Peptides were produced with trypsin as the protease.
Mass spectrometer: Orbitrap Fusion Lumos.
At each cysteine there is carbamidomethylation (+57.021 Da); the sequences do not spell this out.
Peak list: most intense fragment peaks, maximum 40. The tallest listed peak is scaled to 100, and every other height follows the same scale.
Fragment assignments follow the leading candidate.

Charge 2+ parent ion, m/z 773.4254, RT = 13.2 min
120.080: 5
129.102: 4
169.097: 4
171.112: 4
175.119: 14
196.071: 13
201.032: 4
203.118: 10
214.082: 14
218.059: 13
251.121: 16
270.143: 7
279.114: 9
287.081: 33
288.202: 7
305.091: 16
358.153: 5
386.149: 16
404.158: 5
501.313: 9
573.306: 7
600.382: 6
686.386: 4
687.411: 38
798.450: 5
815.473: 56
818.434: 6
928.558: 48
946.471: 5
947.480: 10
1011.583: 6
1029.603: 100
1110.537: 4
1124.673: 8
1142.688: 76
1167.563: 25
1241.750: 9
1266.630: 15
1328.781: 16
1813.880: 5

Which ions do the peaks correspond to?
  175.119 y1
  288.202 y2
  501.313 y4
  600.382 y5
  687.411 y6
  815.473 y7
  928.558 y8
  1029.603 y9
  1142.688 y10
  1241.750 y11
  1328.781 y12
  218.059 b2
  305.091 b3
  404.158 b4
  946.471 b9
  798.450 y7-NH3
  1011.583 y9-H2O
  1124.673 y10-H2O
  287.081 b3-H2O
  386.149 b4-H2O

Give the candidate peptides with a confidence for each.
GCSVLTLQSVNVLR, 99%